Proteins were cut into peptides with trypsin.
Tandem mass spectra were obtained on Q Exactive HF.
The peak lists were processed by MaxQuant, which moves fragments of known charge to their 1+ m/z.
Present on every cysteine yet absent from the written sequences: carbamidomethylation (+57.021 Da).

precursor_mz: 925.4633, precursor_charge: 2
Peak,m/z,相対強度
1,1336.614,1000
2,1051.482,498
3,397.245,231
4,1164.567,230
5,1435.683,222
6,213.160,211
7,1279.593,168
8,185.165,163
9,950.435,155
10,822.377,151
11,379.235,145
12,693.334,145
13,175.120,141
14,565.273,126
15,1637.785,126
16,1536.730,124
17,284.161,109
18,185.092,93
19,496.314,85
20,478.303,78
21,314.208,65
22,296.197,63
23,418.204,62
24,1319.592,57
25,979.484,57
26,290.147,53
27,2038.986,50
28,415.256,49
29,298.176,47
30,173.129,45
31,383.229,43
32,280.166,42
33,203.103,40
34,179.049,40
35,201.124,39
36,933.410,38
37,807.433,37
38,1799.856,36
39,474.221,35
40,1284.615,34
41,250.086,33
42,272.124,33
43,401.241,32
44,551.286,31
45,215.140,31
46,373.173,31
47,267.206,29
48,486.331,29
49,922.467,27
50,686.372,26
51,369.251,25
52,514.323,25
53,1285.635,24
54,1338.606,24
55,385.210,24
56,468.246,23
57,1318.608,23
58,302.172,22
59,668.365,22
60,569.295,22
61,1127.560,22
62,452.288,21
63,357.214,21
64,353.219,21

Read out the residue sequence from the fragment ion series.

Precursor: m/z 925.4633; charge: 2+; neutral mass: 1848.912 Da.

We read the y series from the C-terminus, starting from water plus a proton (19.018):
y1 175.120: +156.102 = R
y2 290.147: +115.027 = D
y3 418.204: +128.057 = Q
y4 565.273: +147.069 = F
y5 693.334: +128.061 = Q
y6 822.377: +129.043 = E
y7 950.435: +128.058 = Q
y8 1051.482: +101.047 = T
y9 1164.567: +113.085 = L/I
y10 1279.593: +115.026 = D
y11 1336.614: +57.021 = G
y12 1435.683: +99.069 = V
y13 1536.730: +101.047 = T
y14 1637.785: +101.055 = T
Remainder from the last y ion to MH+: 212.13 = possibly L/I + V

b fragments, read from the N-terminus, starting with one proton (1.007):
b2 213.160: +212.153 = possibly L/I + V
b3 314.208: +101.048 = T
b4 415.256: +101.048 = T
b5 514.323: +99.067 = V
b7 686.372: +172.049 = possibly D + G

So far the sequence reads <gap 212.153>TTVGDLTQEQFQDR, with masses in place of the unread parts. Read L as L or I.

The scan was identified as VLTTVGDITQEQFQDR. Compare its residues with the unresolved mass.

- VL: calculated 212.152, observed 212.153
Whole peptide: calculated 1848.922 Da, measured 1848.912.

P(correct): 99%
Peaks accounted for: 173.129 = internal TV-CO; 175.120 = y1; 185.092 = internal TT-H2O; 185.165 = a2; 201.124 = internal TV; 203.103 = internal TT; 213.160 = b2; 215.140 = internal LT; 272.124 = internal VGD; 284.161 = internal TTV-H2O; 290.147 = y2; 296.197 = b3-H2O; 302.172 = internal TTV; 314.208 = b3; 373.173 = internal TVGD; 385.210 = internal VGDI; 397.245 = b4-H2O; 415.256 = b4; 418.204 = y3; 486.331 = a5; 496.314 = b5-H2O; 514.323 = b5; 565.273 = y4; 668.365 = b7-H2O; 686.372 = b7; 693.334 = y5; 822.377 = y6; 933.410 = y7-NH3; 950.435 = y7; 1051.482 = y8; 1164.567 = y9; 1279.593 = y10; 1318.608 = y11-H2O; 1319.592 = y11-NH3; 1336.614 = y11; 1435.683 = y12; 1536.730 = y13; 1637.785 = y14